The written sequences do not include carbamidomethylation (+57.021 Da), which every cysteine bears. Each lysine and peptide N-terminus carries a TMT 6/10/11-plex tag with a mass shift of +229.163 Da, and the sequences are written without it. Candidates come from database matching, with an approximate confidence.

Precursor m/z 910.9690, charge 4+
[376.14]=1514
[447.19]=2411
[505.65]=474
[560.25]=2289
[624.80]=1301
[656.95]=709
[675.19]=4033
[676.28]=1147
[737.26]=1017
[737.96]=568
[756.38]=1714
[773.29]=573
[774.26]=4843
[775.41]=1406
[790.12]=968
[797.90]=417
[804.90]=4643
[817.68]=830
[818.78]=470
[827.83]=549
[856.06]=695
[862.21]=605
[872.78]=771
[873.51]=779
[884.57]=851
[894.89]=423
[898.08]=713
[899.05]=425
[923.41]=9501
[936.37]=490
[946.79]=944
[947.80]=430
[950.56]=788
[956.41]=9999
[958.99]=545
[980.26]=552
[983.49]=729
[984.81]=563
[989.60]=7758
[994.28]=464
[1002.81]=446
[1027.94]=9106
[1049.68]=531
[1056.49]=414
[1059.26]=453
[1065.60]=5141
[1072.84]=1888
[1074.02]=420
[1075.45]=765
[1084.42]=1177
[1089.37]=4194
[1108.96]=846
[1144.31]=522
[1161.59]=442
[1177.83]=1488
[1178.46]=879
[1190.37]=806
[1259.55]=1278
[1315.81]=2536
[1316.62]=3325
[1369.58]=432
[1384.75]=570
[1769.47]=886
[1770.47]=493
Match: EALNVFGDDYATEDGTGVRDYIHVVDLAK (near certain)
Modified residues: only the fixed ones
Chemical formula: C156[13C]8H252N38[15N]2O53
Calculated monoisotopic mass: 3639.8463 Da
Backbone bonds with an ion: 14 of 28
Species: Mus musculus
Measured neutral mass: 3639.847 Da
Residues whose order the peaks leave open: E1-F6, G7-D8, Y10-A11, T12-D14, G15-D20
Peak assignments:
  376.14 y1+
  447.19 y2+
  505.65 y7++
  560.25 y3+
  624.80 y15+++
  675.19 y4+
  676.28 y4+ isotope
  756.38 b5+ or y5-H2O+
  774.26 y5+
  775.41 y5+ isotope
  817.68 y20+++
  856.06 y21+++
  873.51 y6+
  923.41 b23+++
  936.37 y15++
  956.41 b24+++
  989.60 b25+++
  1027.94 b26+++
  1065.60 b27+++
  1075.45 b8+
  1089.37 b28+++
  1108.96 y18++
  1177.83 b20++
  1190.37 b9+
  1259.55 b21++
  1316.62 b22++
  1369.58 y23++

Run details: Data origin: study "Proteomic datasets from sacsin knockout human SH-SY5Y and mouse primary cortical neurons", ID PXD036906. Sample: Mus musculus. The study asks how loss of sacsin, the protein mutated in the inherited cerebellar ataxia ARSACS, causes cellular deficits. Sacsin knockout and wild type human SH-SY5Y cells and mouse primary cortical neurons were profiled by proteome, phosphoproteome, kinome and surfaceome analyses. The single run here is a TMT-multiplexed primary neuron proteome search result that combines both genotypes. Proteolytic enzyme: trypsin. The experiment used CID for fragmentation. Expect fragment mass errors of up to 0.5 m/z.